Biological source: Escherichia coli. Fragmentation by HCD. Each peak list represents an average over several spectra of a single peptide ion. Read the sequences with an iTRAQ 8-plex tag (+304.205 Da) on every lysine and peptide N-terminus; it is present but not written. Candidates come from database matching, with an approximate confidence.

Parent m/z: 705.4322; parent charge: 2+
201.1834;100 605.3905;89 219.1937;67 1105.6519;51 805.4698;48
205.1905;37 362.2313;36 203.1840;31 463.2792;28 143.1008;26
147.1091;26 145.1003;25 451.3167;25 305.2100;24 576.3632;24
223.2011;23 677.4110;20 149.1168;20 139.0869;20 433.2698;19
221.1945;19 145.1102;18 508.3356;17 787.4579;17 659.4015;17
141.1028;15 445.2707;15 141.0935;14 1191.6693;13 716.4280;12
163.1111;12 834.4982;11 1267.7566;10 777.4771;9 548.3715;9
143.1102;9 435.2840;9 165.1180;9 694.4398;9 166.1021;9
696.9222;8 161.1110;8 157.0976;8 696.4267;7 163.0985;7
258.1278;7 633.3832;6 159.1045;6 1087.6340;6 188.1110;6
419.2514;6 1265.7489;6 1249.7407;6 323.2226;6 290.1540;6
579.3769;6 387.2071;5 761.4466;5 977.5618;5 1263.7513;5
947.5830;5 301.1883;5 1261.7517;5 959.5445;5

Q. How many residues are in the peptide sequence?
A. The peptide has 8 residues.

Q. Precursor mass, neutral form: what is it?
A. 1408.850 Da = 2 × (m/z − 1.00728).

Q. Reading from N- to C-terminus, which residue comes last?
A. That is lysine (K).

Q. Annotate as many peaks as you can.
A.
451.3167 y1 +K
508.3356 y2 +G
605.3905 y3 +P
834.4982 y5 +TQ
947.5830 y6 +L
362.2313 b1 +G
463.2792 b2 +T
576.3632 b3 +L
677.4110 b4 +T
805.4698 b5 +Q
959.5445 b7 +PG
716.4280 y4-NH3
445.2707 b2-H2O
659.4015 b4-H2O
787.4579 b5-H2O
435.2840 a2
548.3715 a3
777.4771 a5
696.4267 prec-H2O²⁺
696.9222 prec-NH3²⁺
305.2100 tag ion

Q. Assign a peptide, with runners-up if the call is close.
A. GTLTQPGK, 0.99